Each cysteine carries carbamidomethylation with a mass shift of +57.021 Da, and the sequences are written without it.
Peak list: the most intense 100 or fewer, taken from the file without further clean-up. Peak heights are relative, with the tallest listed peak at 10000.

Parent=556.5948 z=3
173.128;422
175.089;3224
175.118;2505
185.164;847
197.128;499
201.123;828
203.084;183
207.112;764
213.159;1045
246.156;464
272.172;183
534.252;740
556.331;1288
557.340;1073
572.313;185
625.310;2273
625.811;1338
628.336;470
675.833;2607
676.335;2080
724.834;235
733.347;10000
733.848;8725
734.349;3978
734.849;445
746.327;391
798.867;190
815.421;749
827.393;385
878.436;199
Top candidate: AMDTFSLRPDETER
Conf.: 99%
Mods: none
Molecular formula: C69H110N20O26S
Theoretical neutral mass: 1666.7621 Da
Precursor mass error: +0.3 ppm
Share of listed intensity explained: 83%
Cleavages seen: 7 of 13
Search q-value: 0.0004
Order not fixed by the main ion series: F5-R8, P9-D10, E11-E13
Explained peaks:
y1: 175.118
y4: 534.252
y6: 746.327
y10(2+): 625.310
y11(2+): 675.833
y12(2+): 733.347
y13(2+): 798.867
b2: 203.084
y12-17(2+): 724.834
a2: 175.089
SL-28 internal: 173.128
SL internal: 201.123
y10(2+) M+1: 625.811
y11(2+) M+1: 676.335
y12(2+) M+1: 733.848
y12(2+) M+2: 734.349
y12(2+) M+3: 734.849

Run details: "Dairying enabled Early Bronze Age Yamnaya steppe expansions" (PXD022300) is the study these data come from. Experimental condition: organism: Homo sapiens; material: dental calculus (ancient). Digestion enzyme: trypsin. The measurements were made on Q Exactive HF.